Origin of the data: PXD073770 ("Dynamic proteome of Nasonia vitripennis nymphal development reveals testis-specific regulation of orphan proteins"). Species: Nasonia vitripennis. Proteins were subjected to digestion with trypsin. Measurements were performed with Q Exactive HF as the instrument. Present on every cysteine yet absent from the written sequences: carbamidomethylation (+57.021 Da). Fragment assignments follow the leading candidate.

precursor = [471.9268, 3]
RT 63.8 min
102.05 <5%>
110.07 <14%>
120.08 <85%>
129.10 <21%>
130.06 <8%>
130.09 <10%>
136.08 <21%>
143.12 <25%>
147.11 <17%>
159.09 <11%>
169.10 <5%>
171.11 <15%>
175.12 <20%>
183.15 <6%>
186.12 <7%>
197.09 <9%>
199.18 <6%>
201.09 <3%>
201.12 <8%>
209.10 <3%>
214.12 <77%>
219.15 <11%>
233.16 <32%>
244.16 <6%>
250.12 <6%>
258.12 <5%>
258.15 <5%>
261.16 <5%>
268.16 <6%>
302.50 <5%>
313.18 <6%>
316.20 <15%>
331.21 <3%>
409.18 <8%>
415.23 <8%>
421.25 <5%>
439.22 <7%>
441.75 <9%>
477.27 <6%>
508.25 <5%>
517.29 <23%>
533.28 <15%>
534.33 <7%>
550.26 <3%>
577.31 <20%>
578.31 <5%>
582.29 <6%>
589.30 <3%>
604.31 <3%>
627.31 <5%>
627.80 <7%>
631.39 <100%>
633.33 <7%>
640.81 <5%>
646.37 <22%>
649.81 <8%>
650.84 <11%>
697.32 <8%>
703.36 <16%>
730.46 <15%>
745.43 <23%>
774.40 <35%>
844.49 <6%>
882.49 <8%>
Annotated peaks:
y(1): 175.12
y(4): 533.28
y(5): 646.37
y(6): 745.43
y(7): 882.49
y(7)^2: 441.75
y(8)^2: 477.27
y(10)^2: 577.31
y(11)^2: 650.84
b(2): 261.16
a(2): 233.16
internal-AEAH: 409.18
Imm-E: 102.05
Imm-H: 110.07
Imm-F: 120.08
Best hit: LFAEAHVINPFR
Match probability: 0.99
Close rivals: -
Elemental formula: C67H100N18O16; Theoretical neutral mass: 1412.7565 Da; Precursor error: +1.5 ppm; Intensity explained: 32%; Protein match: RBR-type E3 ubiquitin transferase (A0A7M7HDS0); Location: 102-113; Order not fixed by the main ion series: A3-E4, N9-F11
Likely also present: VNVPIVFR (2+), giving b(2) 214.12, b(3) 313.18, y(3) 421.25, y(5) 631.39, y(6) 730.46